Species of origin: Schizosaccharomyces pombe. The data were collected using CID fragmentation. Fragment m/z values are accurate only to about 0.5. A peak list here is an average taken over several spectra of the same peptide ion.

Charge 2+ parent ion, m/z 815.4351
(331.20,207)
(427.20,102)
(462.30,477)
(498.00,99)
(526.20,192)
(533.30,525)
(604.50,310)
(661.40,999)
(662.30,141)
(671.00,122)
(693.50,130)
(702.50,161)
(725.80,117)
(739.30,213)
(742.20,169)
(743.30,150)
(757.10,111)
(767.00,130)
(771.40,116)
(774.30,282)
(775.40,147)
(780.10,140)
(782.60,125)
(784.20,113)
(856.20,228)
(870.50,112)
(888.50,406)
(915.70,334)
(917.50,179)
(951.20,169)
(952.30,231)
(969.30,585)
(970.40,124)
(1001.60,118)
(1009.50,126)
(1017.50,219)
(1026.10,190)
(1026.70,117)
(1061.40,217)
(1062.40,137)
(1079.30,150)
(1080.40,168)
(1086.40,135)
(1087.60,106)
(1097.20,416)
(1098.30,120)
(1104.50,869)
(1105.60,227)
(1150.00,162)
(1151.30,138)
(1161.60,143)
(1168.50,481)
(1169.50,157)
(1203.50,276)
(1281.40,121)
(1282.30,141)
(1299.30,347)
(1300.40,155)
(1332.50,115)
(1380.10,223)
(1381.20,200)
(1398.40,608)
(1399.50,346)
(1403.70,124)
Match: ILAEVSENLGAAMVGR
Confidence in the match: 0.99
Calculated monoisotopic mass: 1628.8556 Da
Explained intensity: 64%
Source protein: Probable pyridoxal 5'-phosphate synthase subunit PDX1 (snz1, O14027)
Residues: 265-280
Taxon: Schizosaccharomyces pombe
Order not shown by the fragments: G15-R16
Peaks accounted for:
- 331.20: y3
- 462.30: y4
- 533.30: y5
- 604.50: y6
- 661.40: y7
- 774.30: y8
- 888.50: y9
- 1017.50: y10
- 1104.50: y11
- 1203.50: y12
- 1332.50: y13
- 1403.70: y14
- 702.50: y14^2
- 427.20: b4
- 526.20: b5
- 742.20: b7
- 856.20: b8
- 969.30: b9
- 1168.50: b12
- 1398.40: b14
- 1086.40: y11-H2O
- 952.30: b9-NH3
- 1009.50: b10-NH3
- 1080.40: b11-NH3
- 1281.40: b13-H2O
- 662.30: y7 M+1
- 775.40: y8 M+1
- 970.40: b9 M+1
- 1087.60: y11-H2O M+1
- 1105.60: y11 M+1
- 1169.50: b12 M+1
- 1399.50: b14 M+1